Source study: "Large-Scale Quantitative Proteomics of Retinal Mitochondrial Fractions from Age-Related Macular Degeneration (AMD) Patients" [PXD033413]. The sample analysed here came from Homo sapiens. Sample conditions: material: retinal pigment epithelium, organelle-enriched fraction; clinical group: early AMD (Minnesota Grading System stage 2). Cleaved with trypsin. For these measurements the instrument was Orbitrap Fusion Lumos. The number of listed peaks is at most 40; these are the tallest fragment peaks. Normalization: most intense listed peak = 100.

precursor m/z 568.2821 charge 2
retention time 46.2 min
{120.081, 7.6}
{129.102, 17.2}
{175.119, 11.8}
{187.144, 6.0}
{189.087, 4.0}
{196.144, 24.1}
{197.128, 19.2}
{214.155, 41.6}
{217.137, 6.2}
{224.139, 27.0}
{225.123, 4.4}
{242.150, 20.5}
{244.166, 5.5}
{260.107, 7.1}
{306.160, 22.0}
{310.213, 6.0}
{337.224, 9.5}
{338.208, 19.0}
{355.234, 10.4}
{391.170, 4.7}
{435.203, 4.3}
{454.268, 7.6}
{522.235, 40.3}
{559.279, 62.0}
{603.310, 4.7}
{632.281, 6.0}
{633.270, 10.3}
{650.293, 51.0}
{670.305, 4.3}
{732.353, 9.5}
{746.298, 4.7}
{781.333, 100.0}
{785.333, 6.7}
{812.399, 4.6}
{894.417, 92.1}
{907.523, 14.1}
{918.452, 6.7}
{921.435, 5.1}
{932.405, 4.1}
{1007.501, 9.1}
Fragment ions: 175.119 [y1], 306.160 [y2], 435.203 [y3], 522.235 [y4], 650.293 [y5], 781.333 [y6], 391.170 [y6++], 894.417 [y7], 1007.501 [y8], 242.150 [b2], 355.234 [b3], 632.281 [y5-H2O], 633.270 [y5-NH3], 224.139 [b2-H2O], 225.123 [b2-NH3], 337.224 [b3-H2O], 338.208 [b3-NH3], 812.399 [b7-H2O], 214.155 [a2], 559.279 [precursor-H2O++], 260.107 [internal MQ]
Candidates, best first:
1. QLIMQSEMR (99%)
Modified residues: none; Elemental formula: C46H82N14O15S2; Monoisotopic mass: 1134.5525 Da; Bond coverage: 8 of 8; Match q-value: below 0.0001; Observed mass: 1134.550 Da